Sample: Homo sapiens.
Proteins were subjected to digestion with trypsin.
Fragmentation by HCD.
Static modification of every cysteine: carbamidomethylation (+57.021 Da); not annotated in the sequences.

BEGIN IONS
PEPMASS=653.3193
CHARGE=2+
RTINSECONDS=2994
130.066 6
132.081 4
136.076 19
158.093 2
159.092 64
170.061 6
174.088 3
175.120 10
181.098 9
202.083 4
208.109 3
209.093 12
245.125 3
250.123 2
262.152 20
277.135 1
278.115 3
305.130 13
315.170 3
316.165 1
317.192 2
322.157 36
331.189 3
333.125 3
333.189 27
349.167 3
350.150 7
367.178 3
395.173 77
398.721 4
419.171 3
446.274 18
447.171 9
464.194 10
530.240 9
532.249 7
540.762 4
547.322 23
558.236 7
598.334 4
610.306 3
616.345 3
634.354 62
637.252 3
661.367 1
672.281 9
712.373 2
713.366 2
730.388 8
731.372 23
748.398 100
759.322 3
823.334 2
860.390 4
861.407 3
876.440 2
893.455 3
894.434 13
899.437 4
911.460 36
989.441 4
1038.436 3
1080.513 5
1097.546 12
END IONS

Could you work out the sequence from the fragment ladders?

The precursor m/z of 653.3193 at charge 2+ translates to a neutral mass of 1304.624 Da.

y series, read from the C-terminus, beginning at water plus a proton (19.018):
y1 175.120: +156.102 = R
y2 262.152: +87.032 = S
y3 333.189: +71.037 = A
y4 446.274: +113.085 = L/I
y5 547.322: +101.048 = T
y6 634.354: +87.032 = S
y7 748.398: +114.044 = N
y8 911.460: +163.062 = Y
y9 1097.546: +186.086 = W
Interval from the last y ion to the full peptide (MH+): 208.09 = perhaps A + H (order unknown)

b ions, from the N-terminus, starting at a proton (1.007):
b2 209.093: +208.086 = perhaps A + H (order unknown)
b3 395.173: +186.080 = W
b4 558.236: +163.063 = Y
b5 672.281: +114.045 = N

That gives [208.086 Da]WYNSTLASR; these steps do not settle the rest. L stands for leucine or isoleucine, which have the same mass.

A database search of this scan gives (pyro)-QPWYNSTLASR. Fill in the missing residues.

208.086 = (pyro)-QP (calculated 208.085)
Calculated mass 1304.615 Da; observed 1304.624 Da.

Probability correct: 0.99
Annotation: {"748.398": "y7", "395.173": "b3", "159.092": "immonium W", "634.354": "y6", "322.157": "int WY-CO", "911.460": "y8", "333.189": "y3", "547.322": "y5", "731.372": "y7-NH3", "262.152": "y2", "136.076": "immonium Y", "446.274": "y4", "894.434": "y8-NH3", "209.093": "b2", "1097.546": "y9", "175.120": "y1", "464.194": "int WYN", "181.098": "a2", "530.240": "a4", "672.281": "b5", "730.388": "y7-H2O", "558.236": "b4", "350.150": "int WY", "1080.513": "y9-NH3", "202.083": "int NS", "540.762": "y9-NH3++", "367.178": "a3", "616.345": "y6-H2O", "893.455": "y8-H2O", "245.125": "y2-NH3", "278.115": "int YN", "174.088": "int NS-CO", "158.093": "y1-NH3", "316.165": "y3-NH3"}